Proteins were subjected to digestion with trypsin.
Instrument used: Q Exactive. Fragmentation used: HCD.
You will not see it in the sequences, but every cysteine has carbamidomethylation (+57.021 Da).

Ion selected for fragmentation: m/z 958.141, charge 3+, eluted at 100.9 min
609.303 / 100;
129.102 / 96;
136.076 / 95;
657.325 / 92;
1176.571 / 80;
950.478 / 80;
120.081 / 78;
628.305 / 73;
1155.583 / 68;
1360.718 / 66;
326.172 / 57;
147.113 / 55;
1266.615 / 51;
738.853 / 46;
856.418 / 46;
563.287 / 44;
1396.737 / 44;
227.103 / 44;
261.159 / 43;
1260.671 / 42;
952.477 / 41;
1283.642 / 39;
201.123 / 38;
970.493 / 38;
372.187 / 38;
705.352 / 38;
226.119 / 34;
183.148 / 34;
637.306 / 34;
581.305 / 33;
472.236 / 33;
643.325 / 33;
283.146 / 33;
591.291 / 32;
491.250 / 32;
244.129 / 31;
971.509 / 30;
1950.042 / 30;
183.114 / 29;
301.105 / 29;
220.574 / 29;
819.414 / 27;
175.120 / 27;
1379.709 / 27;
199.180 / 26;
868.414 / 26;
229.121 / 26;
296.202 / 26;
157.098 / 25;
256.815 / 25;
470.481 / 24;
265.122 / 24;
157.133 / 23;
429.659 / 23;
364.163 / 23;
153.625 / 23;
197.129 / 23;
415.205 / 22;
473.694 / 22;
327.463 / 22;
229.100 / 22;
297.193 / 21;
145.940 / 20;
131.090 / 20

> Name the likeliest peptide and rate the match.
VGSVEHPMLPEHYIQWIEVHTENK
Chance of being right: 99%

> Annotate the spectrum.
147.113,y1
261.159,y2
491.250,y4
628.305,y5
856.418,y7
1155.583,y9
1283.642,y10
1396.737,y11
157.098,b2
244.129,b3
472.236,b5
609.303,b6
950.478,b9
1176.571,b11
657.325,b12^2+
738.853,b13^2+
952.477,b16^2+
372.187,y3-18
1266.615,y10-17
1379.709,y11-17
226.119,b3-18
591.291,b6-18
129.102,a2
581.305,a6
201.123,int. VE-28
227.103,int. PE
229.100,int. PM
229.121,int. VE
364.163,int. EHP
136.076,immonium Y

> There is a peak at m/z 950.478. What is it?
m/z 950.478 represents b9, namely the first 9 residues (VGSVEHPML), charge 1+.

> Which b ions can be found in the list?
b2, b3, b5, b6, b9, b11, b12, b13 and b16.